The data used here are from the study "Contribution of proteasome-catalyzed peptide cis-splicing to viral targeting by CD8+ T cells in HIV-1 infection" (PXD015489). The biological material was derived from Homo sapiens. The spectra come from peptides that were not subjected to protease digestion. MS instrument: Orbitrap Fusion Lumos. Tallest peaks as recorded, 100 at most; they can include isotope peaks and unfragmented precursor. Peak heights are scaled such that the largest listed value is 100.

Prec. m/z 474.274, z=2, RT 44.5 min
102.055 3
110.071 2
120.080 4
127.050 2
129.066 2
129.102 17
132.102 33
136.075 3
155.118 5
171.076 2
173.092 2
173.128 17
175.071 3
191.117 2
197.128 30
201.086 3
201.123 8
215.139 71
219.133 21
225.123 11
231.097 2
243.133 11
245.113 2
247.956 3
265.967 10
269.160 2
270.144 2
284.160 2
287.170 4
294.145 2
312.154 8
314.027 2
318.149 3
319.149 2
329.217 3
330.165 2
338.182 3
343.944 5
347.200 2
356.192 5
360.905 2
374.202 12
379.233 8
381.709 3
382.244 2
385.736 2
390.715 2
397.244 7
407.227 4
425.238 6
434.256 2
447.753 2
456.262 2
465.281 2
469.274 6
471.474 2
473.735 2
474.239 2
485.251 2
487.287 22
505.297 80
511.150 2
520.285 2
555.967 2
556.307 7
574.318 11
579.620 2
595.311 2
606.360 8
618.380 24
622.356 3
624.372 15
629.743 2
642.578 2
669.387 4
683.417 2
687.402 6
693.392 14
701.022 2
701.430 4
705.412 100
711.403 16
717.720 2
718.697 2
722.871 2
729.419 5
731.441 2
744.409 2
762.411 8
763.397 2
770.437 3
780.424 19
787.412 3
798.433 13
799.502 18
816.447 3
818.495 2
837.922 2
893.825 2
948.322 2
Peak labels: a1 (102.06) | y1 (132.10) | int(SS) (175.07) | y2-H2O (201.12) | a2 (215.14) | y2 (219.13) | b2-H2O (225.12) | b2 (243.13) | int(KAS-H2O) (269.16) | int(KAS) (287.17) | b3-H2O (312.15) | int(SIK) (329.22) | b3 (330.17) | int(KASS) (374.20) | b4-H2O (425.24) | y5-H2O (487.29) | y5 (505.30) | y6 (618.38) | b6-H2O (624.37) | y7-H2O (687.40) | y7 (705.41) | b7-H2O (711.40) | b7 (729.42) | b8-H2O (798.43) | b8 (816.45) | y8 (818.50)
Putative peptide: ELSIKASSL (confidence 0.99)
Formula: C41H74N10O15 | Matched intensity: 60% | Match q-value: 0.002 | Organism: Homo sapiens